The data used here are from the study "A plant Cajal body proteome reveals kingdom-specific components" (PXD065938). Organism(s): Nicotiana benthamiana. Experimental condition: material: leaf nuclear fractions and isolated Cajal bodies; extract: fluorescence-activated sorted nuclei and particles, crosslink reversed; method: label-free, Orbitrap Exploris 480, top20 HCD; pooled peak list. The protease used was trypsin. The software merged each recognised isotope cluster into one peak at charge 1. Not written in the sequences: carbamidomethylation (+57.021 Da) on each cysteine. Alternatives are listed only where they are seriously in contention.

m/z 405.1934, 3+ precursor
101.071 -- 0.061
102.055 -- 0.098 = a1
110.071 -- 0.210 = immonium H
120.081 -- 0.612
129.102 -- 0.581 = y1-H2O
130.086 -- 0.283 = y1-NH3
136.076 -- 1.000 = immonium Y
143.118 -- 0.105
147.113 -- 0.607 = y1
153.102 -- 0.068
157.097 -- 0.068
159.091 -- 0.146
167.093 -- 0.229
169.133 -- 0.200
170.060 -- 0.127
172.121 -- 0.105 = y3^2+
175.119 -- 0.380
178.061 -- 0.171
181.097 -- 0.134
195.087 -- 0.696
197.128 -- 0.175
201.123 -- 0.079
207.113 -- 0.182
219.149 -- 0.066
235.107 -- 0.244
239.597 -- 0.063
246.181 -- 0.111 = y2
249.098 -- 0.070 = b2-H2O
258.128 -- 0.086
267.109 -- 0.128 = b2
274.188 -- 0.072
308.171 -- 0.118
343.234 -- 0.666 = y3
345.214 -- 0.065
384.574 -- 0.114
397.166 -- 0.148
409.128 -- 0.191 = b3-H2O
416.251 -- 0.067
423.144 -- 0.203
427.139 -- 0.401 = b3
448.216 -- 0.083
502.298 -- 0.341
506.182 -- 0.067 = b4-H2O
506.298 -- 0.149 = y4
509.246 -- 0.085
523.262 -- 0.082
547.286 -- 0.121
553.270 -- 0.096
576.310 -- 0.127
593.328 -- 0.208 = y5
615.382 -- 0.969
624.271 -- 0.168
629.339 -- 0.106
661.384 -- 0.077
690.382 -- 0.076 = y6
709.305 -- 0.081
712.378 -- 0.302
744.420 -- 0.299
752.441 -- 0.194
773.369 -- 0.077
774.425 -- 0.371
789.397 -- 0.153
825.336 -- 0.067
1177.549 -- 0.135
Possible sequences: {"EHCPPSYPVK": "99%"}
Precursor error: -1.1 ppm; Matched intensity: 37%; Bonds covered: 8 of 9; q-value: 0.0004; Measured neutral mass: 1212.558 Da; Order not shown by the fragments: E1-H2